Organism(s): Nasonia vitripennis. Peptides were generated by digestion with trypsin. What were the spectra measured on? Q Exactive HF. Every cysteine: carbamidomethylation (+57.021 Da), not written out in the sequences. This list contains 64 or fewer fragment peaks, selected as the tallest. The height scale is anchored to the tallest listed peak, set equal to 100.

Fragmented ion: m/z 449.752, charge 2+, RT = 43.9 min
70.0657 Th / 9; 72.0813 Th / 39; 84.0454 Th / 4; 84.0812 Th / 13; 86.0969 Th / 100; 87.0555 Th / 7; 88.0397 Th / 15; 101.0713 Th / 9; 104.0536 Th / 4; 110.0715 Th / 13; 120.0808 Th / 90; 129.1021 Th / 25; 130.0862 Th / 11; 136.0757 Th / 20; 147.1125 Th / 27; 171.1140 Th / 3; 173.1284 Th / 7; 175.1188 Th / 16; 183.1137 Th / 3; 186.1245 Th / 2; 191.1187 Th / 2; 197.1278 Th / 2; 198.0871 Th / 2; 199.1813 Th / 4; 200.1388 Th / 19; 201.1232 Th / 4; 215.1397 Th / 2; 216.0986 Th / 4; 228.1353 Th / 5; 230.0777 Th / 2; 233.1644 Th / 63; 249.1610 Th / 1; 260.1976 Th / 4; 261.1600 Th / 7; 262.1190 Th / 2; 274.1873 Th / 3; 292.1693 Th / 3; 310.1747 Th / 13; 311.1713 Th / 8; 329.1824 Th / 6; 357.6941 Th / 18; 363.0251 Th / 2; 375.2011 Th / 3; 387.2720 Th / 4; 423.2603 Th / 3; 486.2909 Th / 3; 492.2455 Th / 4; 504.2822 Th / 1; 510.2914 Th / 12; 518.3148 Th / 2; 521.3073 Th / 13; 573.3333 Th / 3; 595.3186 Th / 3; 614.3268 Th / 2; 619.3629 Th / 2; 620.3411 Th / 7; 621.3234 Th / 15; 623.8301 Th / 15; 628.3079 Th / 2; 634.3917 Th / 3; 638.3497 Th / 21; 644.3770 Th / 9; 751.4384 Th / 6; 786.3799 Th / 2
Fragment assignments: y1 +K 147.1125, y2 +Y 310.1747, y3 +L 423.2603, y4 +S 510.2914, y5 +Q 638.3497, y6 +I 751.4384, b2 +FI 261.1600, y1-H2O 129.1021, y1-NH3 130.0862, y5-H2O 620.3411, y5-NH3 621.3234, a2 233.1644, int. SL-CO 173.1284, int. SL-H2O 183.1137, int. QS-H2O 198.0871, int. SL 201.1232, int. QS 216.0986, int. IQS-H2O 311.1713, int. IQS 329.1824, int. QSLY 492.2455, imm. Q-NH3 84.0454, imm. K-NH3 84.0812, imm. L/I 86.0969, imm. Q 101.0713, imm. F 120.0808, imm. Y 136.0757
Proposed peptide: FIQSLYK - 90%
Modified residues: none; Chemical formula: C44H67N9O11; Calculated mass: 897.4960 Da; Share of listed intensity explained: 67%; Bonds covered: 6 of 6; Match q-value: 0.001; Source protein: ATP-citrate synthase (100119651, A0A7M7H182); Residues: 184-190; Measured neutral mass: 897.489 Da